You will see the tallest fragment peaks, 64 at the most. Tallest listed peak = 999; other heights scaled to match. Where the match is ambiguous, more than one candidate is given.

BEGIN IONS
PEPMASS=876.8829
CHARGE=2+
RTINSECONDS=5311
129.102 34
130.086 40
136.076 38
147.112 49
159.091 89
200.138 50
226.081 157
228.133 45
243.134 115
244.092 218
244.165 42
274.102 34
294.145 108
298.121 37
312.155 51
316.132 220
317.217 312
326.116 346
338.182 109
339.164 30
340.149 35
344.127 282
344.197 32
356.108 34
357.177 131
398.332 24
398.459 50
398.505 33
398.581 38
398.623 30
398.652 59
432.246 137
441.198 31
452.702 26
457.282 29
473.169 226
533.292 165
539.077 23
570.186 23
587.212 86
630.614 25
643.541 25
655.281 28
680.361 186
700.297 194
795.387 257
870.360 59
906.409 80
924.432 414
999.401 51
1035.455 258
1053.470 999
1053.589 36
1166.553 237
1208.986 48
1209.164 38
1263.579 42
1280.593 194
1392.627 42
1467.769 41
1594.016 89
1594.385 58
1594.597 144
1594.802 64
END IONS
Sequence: C(+39.99)SIENIEEDFTDGLK (confidence 0.70)
Measured neutral mass: 1751.751 Da
Ions assigned:
y9 1053.470
y8 924.432
b3-H2O 326.116
y3 317.217
b3 344.127
y9-H2O 1035.455
y7 795.387
y10 1166.553
b4 473.169
a3 316.132
int. EN 244.092
y11 1280.593
b6 700.297
y6 680.361
y5 533.292
int. EN-H2O 226.081
y4 432.246
int. IEN 357.177
int. IE 243.134
b5 587.212
int. NI-CO 200.138
y1 147.112
int. NI 228.133
y11-NH3 1263.579
y1-NH3 130.086
y1-H2O 129.102
int. TDG 274.102
int. IEN-H2O 339.164
b5-NH3 570.186

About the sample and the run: The sample was obtained from Schistosoma mansoni. Conditions of this sample: material: esophageal fragment of adult worm; time: adult, 45 days after mouse infection. Proteolysis was carried out with trypsin. Which instrument? Q Exactive HF.